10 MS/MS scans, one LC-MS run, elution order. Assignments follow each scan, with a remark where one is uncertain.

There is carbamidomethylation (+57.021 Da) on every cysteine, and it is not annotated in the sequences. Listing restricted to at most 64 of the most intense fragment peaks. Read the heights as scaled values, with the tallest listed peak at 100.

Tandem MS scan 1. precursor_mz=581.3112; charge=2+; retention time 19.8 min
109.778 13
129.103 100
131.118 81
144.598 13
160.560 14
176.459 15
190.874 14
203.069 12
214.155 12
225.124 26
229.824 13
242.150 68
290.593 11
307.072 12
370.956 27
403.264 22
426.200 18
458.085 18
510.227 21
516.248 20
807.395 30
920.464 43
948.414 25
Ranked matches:
1. IQLSDSDKQK (90%)
Formula: C48H84N14O19
Intensity explained: 51%
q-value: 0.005
Residues whose order the peaks leave open: I1-Q2, S4-D7, K8-K10
Annotation:
- y3 +KQK, 403.264
- y7, 807.395
- y8 +L, 920.464
- b2 +IQ, 242.150
- y1-H2O, 129.103
- y9-NH3(2+), 516.248
- b2-NH3, 225.124
- a2, 214.155

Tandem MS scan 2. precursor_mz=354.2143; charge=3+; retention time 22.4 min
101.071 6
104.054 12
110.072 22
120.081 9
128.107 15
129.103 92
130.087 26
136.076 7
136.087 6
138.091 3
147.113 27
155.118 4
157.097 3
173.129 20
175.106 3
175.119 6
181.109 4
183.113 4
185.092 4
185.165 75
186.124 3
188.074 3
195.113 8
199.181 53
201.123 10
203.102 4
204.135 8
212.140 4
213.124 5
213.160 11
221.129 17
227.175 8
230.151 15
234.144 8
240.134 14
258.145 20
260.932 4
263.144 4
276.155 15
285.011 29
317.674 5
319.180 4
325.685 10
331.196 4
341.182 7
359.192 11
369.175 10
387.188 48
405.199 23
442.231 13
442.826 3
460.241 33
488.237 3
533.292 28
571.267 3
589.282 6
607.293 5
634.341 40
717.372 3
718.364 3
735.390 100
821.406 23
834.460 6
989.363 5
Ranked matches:
1. LLVTTKEEK (99%)
Formula: C47H85N11O16
Intensity explained: 70%
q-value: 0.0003
Residues whose order the peaks leave open: none
Annotation:
- y1 +K, 147.113
- y2 +E, 276.155
- y3 +E, 405.199
- y3(2+), 203.102
- y4 +K, 533.292
- y5 +T, 634.341
- y5(2+), 317.674
- y6 +T, 735.390
- y7 +V, 834.460
- b2 +LL, 227.175
- y1-H2O, 129.103
- y1-NH3, 130.087
- y2-H2O, 258.145
- y3-H2O, 387.188
- y6-H2O, 717.372
- y6-NH3, 718.364
- y6-H2O(2+), 359.192
- a2, 199.181
- int VT-CO, 173.129
- int VT-H2O, 183.113
- int LV-CO, 185.165
- int VT, 201.123
- int TK-H2O, 212.140
- int LV, 213.160
- int TK, 230.151
- int TTK, 331.196
- int TTKE, 460.241
- int TKEE, 488.237

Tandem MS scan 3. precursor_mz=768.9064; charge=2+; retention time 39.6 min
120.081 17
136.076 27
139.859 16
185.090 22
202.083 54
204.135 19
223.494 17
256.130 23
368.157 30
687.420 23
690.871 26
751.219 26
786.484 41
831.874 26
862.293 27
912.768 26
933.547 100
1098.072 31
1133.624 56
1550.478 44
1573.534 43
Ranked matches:
1. SNTTAEFVVIRDGK (90%)
Formula: C66H109N19O23
Intensity explained: 45%
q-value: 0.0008
Residues whose order the peaks leave open: S1-N2, A5-E6, V9-D12, G13-K14
Annotation:
- y2 +GK, 204.135
- y6, 687.420
- y7 +V, 786.484
- y8 +F, 933.547
- y10 +AE, 1133.624
- b2 +SN, 202.083
- Imm-F, 120.081

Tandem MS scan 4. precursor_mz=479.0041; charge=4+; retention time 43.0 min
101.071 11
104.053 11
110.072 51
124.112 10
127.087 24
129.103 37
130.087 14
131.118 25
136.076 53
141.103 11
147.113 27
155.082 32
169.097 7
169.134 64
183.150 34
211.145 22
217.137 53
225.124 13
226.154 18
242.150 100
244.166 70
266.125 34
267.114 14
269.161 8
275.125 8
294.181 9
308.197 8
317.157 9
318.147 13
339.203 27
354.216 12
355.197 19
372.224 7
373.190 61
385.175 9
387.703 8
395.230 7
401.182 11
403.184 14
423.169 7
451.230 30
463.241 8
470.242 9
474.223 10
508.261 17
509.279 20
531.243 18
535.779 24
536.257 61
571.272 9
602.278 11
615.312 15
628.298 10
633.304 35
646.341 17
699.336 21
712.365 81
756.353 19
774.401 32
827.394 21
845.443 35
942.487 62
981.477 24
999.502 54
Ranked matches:
1. LQMYPPLAGPAGAHHQPK (99%)
Formula: C87H133N25O22S
Intensity explained: 70%
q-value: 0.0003
Residues whose order the peaks leave open: L1-Q2, P6-L7, G12-A13
Annotation:
- y1 +K, 147.113
- y2 +P, 244.166
- y3 +Q, 372.224
- y4 +H, 509.279
- y5 +H, 646.341
- y7 +GA, 774.401
- y7(2+), 387.703
- y8 +A, 845.443
- y9 +P, 942.487
- y10 +G, 999.502
- y11(2+) +A, 535.779
- b2 +LQ, 242.150
- b3 +M, 373.190
- b4 +Y, 536.257
- b5 +P, 633.304
- y1-H2O, 129.103
- y1-NH3, 130.087
- y2-H2O, 226.154
- y3-H2O, 354.216
- y3-NH3, 355.197
- y9-NH3(2+), 463.241
- b2-NH3, 225.124
- a4, 508.261
- int GP-CO, 127.087
- int PA-CO, 141.103
- int GP, 155.082
- int PA, 169.097
- int PL-CO, 183.150
- int PL, 211.145
- int HQ, 266.125
- int HH, 275.125
- int PPL, 308.197
- int PLAG, 339.203
- int HHQ, 403.184
- int QMY, 423.169
- int AHHQ, 474.223
- int PAGAHH, 571.272
- Imm-Q, 101.071
- Imm-M, 104.053
- Imm-H, 110.072
- Imm-Y, 136.076

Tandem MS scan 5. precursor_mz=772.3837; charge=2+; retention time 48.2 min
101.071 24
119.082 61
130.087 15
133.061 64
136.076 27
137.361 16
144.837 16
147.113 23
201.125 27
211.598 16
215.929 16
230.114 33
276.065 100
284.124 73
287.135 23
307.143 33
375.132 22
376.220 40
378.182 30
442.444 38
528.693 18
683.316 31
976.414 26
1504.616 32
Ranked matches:
1. TQGAQYLVYAAACK (90%)
Formula: C68H106N18O21S
Intensity explained: 35%
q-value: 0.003
Residues whose order the peaks leave open: T1-Q2, A4-V8, Y9-A11
Annotation:
- y1 +K, 147.113
- y2 +C, 307.143
- y3 +A, 378.182
- y6 +YAA, 683.316
- b2 +TQ, 230.114
- b3 +G, 287.135
- y1-NH3, 130.087
- int YLV, 376.220
- Imm-Q, 101.071
- Imm-Y, 136.076

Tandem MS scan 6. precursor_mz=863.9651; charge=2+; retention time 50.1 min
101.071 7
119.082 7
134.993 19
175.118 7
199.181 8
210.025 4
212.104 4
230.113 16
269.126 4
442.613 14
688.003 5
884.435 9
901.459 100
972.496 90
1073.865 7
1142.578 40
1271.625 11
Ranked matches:
1. LLTQEGIAPVQECIR (90%)
Formula: C74H127N21O24S
Intensity explained: 83%
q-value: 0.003
Residues whose order the peaks leave open: L1-Q4, G6-I7, P9-I14
Annotation:
- y1 +R, 175.118
- y7, 901.459
- y8 +A, 972.496
- y10 +GI, 1142.578
- y11 +E, 1271.625
- y7-NH3, 884.435
- a2, 199.181
- int TQ-H2O, 212.104
- int TQ, 230.113
- Imm-Q, 101.071

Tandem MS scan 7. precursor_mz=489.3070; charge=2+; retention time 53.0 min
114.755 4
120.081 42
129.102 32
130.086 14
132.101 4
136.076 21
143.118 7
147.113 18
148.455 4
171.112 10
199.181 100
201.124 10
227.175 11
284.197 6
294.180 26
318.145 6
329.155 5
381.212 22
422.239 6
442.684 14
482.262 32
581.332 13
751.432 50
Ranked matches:
1. IIGIVTSFK (99%)
Formula: C47H80N10O12
Intensity explained: 86%
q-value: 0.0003
Residues whose order the peaks leave open: none
Annotation:
- y1 +K, 147.113
- y2 +F, 294.180
- y3 +S, 381.212
- y4 +T, 482.262
- y5 +V, 581.332
- y7 +GI, 751.432
- b2 +II, 227.175
- b3 +G, 284.197
- y1-H2O, 129.102
- y1-NH3, 130.086
- a2, 199.181
- int IG-CO, 143.118
- int IG, 171.112
- int VT, 201.124
- Imm-F, 120.081

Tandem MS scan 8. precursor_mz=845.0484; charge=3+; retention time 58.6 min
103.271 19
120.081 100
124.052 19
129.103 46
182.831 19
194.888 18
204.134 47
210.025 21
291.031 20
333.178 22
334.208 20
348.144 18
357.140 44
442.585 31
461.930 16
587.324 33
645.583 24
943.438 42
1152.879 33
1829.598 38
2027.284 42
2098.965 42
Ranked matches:
1. KMLDVPSGDITDDFCNSSFAEGK (60%)
2. something else (40%)
Annotation:
- y2 +GK, 204.134
- y3 +E, 333.178
- b5, 587.324
- b9, 943.438
- y1-H2O, 129.103
- int PSGD, 357.140
- Imm-F, 120.081

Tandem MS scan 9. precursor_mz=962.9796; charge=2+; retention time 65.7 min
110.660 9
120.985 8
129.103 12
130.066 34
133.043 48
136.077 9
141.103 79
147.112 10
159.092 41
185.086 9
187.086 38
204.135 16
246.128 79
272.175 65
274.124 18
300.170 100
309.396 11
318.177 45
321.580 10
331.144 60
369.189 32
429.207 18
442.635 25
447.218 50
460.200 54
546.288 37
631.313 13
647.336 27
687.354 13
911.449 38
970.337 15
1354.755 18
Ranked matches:
1. LWCLGVEGVTYTVENGK (99%)
Formula: C86H133N21O27S
Intensity explained: 70%
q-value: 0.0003
Residues whose order the peaks leave open: L1-W2, L4-V9, T10-Y11
Annotation:
- y1 +K, 147.112
- y2 +G, 204.135
- y3 +N, 318.177
- y4 +E, 447.218
- y5 +V, 546.288
- y6 +T, 647.336
- y8 +TY, 911.449
- b2 +LW, 300.170
- b3 +C, 460.200
- y1-H2O, 129.103
- y4-H2O, 429.207
- a2, 272.175
- int CL-CO, 246.128
- int CL, 274.124
- int CLG, 331.144
- Imm-C(cam), 133.043
- Imm-Y, 136.077
- Imm-W, 159.092

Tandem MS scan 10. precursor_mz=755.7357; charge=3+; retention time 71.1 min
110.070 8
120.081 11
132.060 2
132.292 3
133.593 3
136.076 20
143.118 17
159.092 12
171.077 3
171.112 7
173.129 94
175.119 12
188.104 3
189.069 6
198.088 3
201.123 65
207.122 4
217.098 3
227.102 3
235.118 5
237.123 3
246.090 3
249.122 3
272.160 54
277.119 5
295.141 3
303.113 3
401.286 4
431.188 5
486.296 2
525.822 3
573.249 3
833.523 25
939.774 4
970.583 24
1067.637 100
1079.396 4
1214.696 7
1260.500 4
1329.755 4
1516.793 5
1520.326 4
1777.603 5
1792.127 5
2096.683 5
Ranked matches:
1. SIAVNTYGMNFPHGLYVLIR (85%)
2. something else (15%)
Formula: C105H161N27O27S
Intensity explained: 83%
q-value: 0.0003
Residues whose order the peaks leave open: S1-I2, V4-N10, G14-V17
Annotation:
- y1 +R, 175.119
- y3 +LI, 401.286
- y7, 833.523
- y8 +H, 970.583
- y9 +P, 1067.637
- y10 +F, 1214.696
- b2 +SI, 201.123
- b3 +A, 272.160
- a2, 173.129
- int AV-CO, 143.118
- int AV, 171.112
- int GM, 189.069
- int PH-CO, 207.122
- int PH, 235.118
- int MN, 246.090
- int GMN, 303.113
- Imm-H, 110.070
- Imm-F, 120.081
- Imm-Y, 136.076

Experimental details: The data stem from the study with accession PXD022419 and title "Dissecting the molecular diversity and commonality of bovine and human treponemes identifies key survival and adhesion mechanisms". Sample conditions: material: cell pellet. Cleaved with trypsin. These spectra were measured on Q Exactive.